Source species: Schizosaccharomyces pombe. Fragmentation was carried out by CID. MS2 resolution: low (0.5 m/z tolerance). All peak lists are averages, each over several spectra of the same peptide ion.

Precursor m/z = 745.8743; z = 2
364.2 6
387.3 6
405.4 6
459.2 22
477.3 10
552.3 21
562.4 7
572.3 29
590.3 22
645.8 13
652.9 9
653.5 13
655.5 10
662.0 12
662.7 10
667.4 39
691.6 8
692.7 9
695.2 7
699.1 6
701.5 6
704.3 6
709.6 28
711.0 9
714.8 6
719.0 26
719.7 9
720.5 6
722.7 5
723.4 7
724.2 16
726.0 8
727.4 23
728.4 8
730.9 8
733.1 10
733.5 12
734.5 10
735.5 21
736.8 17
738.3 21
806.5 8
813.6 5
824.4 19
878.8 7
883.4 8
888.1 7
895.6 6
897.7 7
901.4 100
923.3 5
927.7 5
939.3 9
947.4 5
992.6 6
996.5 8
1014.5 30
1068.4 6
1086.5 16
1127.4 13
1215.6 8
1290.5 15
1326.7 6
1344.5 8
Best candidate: SIYLLYADFEEK [confident]
Chemical formula: C71H103N13O22 | Theoretical neutral mass: 1489.7341 Da | Cleavages seen: 10 of 11 | Protein match: Pre-mRNA-splicing factor cwf3 (cwf3, Q9P7R9)
Fragment matches:
mz,ion
364.2,b3
387.3,y3-18
405.4,y3
459.2,b4-18
477.3,b4
552.3,y4
562.4,a5
572.3,b5-18
590.3,b5
645.8,y10^2
667.4,y5
735.5,b6-18
736.8,parent-18^2
738.3,y6
806.5,b7-18
824.4,b7
883.4,y7-18
901.4,y7
939.3,b8
996.5,y8-18
1014.5,y8
1068.4,b9-18
1086.5,b9
1127.4,y9
1215.6,b10
1290.5,y10
1326.7,b11-18
1344.5,b11